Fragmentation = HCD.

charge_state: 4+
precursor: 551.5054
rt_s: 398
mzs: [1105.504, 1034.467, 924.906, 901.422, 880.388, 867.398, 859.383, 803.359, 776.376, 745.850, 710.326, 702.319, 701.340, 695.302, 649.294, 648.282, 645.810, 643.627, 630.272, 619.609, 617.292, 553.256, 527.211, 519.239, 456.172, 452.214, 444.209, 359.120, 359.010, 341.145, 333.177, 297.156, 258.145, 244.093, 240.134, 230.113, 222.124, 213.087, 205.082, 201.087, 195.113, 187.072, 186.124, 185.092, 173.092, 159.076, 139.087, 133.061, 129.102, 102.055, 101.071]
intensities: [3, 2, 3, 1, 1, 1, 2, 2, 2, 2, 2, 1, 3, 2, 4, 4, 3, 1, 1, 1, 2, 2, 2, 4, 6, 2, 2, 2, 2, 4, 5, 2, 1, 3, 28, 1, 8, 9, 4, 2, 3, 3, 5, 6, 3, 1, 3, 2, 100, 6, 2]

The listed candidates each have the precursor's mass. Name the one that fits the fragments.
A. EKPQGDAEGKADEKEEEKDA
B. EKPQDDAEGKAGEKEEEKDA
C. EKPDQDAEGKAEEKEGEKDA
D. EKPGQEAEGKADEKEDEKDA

C
Matched b and y ions: 5 for A, 13 for B, 17 for C and 5 for D.

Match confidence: 99%
Peak assignments: imm. Q at 101.07 | a1 at 102.06 | y2-18 at 187.07 | y2 at 205.08 | b2-18 at 240.13 | b2 at 258.15 | y3 at 333.18 | PDQ internal at 341.15 | DQD internal at 359.12 | y4-18 at 444.21 | b4-18 at 452.21 | PDQD internal at 456.17 | y5 at 519.24 | PDQDA internal at 527.21 | y10(2+) at 553.26 | y11(2+) at 617.29 | y6-18 at 630.27 | y12(2+) at 645.81 | y6 at 648.28 | y18(3+) at 649.29 | b6-18 at 695.30 | y13-18(2+) at 701.34 | y13(2+) at 710.33 | y14(2+) at 745.85 | y7 at 776.38 | y15(2+) at 803.36 | y16(2+) at 867.40 | y17(2+) at 924.91 | y9 at 1034.47 | y10 at 1105.50